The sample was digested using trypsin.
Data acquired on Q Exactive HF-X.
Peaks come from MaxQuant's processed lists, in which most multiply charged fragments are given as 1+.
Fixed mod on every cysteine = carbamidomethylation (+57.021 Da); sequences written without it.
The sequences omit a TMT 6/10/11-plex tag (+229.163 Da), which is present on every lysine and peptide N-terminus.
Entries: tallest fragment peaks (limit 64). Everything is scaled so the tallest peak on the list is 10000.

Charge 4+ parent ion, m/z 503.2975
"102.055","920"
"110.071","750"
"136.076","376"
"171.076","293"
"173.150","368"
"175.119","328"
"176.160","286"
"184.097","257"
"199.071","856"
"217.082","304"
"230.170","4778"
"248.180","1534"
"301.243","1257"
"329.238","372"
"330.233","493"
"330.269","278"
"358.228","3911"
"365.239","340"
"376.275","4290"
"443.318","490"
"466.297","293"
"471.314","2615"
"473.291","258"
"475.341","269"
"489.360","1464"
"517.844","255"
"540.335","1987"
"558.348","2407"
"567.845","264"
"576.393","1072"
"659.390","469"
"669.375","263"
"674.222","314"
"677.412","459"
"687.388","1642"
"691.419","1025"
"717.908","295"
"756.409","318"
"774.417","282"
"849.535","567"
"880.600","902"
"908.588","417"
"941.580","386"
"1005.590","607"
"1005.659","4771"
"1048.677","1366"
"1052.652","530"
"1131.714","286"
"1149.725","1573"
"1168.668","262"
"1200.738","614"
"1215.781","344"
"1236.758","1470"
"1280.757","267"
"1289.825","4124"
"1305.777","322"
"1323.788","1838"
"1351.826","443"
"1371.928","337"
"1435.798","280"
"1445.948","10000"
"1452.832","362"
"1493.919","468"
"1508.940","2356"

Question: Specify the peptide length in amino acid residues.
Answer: Length: 12 residues.

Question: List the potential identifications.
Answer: QLSESSTKDSLK (near certain)

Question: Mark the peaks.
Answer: cleaved tag = 230.17; y_1 = 376.28; b_1 = 358.23; b_2 = 471.31; b_3 = 558.35; b_3-H2O = 540.34; y_8 = 1323.79; b_4 = 687.39; y_6 = 1149.73; y_7 = 1236.76; y_2 = 489.36; y_5 = 1048.68; y_3 = 576.39; y_4 = 691.42; imm E = 102.06; int(SE-H2O) = 199.07; p^2+ = 1005.59; a_1 = 330.23; a_2 = 443.32; a_4 = 659.39; y_9 = 1452.83; y_8-H2O = 1305.78; b_5-H2O = 756.41; int(SE) = 217.08; y_6-H2O = 1131.71; b_5 = 774.42; y_9-NH3 = 1435.80; b_4-H2O = 669.38; int(KD) = 473.29

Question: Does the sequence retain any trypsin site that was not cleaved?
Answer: missed=1; after K8.

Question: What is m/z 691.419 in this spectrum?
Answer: What appears at m/z 691.419 is y_4, namely the last 4 residues (DSLK), charge 1+.